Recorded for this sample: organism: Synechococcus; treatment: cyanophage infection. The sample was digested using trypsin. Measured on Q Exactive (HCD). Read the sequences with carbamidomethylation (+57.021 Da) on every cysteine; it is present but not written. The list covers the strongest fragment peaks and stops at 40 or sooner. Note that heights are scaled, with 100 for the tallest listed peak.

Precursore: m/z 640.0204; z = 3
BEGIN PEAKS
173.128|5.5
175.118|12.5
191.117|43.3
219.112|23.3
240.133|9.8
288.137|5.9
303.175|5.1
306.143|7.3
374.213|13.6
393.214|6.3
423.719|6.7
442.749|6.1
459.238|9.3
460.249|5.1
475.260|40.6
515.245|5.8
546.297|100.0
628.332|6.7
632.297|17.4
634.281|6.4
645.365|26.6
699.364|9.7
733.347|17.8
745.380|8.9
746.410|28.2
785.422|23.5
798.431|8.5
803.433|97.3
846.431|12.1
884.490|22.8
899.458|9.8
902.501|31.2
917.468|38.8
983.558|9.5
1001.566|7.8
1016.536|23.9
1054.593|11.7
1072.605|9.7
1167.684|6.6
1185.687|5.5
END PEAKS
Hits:
1) AFSAEQVLAVVGTVATAQR (confidence 90%)
Modifications: none
Elemental formula: C84H140N24O27
Cleavages seen: 15 of 18
Precursor neutral mass: 1917.039 Da
Peak annotations:
BEGIN PEAKS
173.128|5.5 unassigned
175.118|12.5 y1
191.117|43.3 a2
219.112|23.3 b2
240.133|9.8 unassigned
288.137|5.9 b3-H2O
303.175|5.1 y2
306.143|7.3 b3
374.213|13.6 y3
393.214|6.3 y8-H2O^2
423.719|6.7 unassigned
442.749|6.1 y9-H2O^2
459.238|9.3 unassigned
460.249|5.1 unassigned
475.260|40.6 y4
515.245|5.8 unassigned
546.297|100.0 y5
628.332|6.7 y6-NH3
632.297|17.4 unassigned
634.281|6.4 b6
645.365|26.6 y6
699.364|9.7 unassigned
733.347|17.8 b7
745.380|8.9 unassigned
746.410|28.2 y7
785.422|23.5 y8-H2O
798.431|8.5 y16-NH3^2
803.433|97.3 y8
846.431|12.1 b8
884.490|22.8 y9-H2O
899.458|9.8 b9-H2O
902.501|31.2 y9
917.468|38.8 b9
983.558|9.5 y10-H2O
1001.566|7.8 y10
1016.536|23.9 b10
1054.593|11.7 y11-H2O
1072.605|9.7 y11
1167.684|6.6 y12-H2O
1185.687|5.5 y12
END PEAKS